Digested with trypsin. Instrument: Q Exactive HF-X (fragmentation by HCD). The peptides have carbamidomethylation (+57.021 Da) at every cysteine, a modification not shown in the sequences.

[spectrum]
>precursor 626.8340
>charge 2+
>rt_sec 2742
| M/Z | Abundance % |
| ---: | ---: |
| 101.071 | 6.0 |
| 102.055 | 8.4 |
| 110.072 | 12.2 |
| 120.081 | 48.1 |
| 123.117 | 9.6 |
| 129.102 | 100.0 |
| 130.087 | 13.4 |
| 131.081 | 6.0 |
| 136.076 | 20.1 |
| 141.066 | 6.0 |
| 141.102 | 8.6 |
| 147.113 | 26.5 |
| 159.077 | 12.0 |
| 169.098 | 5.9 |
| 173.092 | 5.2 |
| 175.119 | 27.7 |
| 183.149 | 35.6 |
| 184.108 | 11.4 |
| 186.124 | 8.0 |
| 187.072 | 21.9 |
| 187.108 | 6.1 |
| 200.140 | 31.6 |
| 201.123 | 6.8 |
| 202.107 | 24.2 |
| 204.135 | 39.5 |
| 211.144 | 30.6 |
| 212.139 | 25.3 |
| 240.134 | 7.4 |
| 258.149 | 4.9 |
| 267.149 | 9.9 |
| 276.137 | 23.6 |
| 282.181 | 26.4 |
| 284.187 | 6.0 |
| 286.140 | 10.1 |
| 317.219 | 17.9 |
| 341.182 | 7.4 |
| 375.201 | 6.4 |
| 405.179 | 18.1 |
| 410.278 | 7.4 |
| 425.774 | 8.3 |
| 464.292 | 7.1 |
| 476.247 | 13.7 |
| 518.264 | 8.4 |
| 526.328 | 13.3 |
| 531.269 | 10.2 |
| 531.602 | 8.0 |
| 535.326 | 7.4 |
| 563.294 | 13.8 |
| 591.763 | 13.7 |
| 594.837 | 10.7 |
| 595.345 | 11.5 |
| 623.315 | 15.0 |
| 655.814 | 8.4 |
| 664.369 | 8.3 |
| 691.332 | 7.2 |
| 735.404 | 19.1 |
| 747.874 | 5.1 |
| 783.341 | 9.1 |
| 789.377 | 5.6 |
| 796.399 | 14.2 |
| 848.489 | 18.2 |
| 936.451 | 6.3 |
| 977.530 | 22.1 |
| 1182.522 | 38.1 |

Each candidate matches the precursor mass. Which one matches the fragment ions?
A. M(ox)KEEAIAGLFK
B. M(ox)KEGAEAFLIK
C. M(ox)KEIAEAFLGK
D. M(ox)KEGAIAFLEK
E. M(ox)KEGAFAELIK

C
Count the b and y ions that match: 8 for A, 5 for B, 14 for C, 5 for D and 5 for E.

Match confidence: near certain
Fragment matches: imm. E (102.055), imm. F (120.081), y1-18 (129.102), y1-17 (130.087), y1 (147.113), y2-18 (186.124), y2-17 (187.108), y2 (204.135), b2-64 (212.139), b2 (276.137), y3 (317.219), b3-64 (341.182), b3 (405.179), y4 (464.292), b4 (518.264), y5 (535.326), p-64^2 (594.837), p-64^2 M+1 (595.345), y6 (664.369), y7 (735.404), b7 (789.377), y8 (848.489), b8 (936.451), y9 (977.530)
Probable second peptide in the scan: ADVPLAKPSNTCFTAER, 3+, precursor 626.31. Ions: y1 (175.119), b2 (187.072), b3 (286.140), y3 (375.201), y4 (476.247), y5 (623.315), y6 (783.341), y10 (1182.522)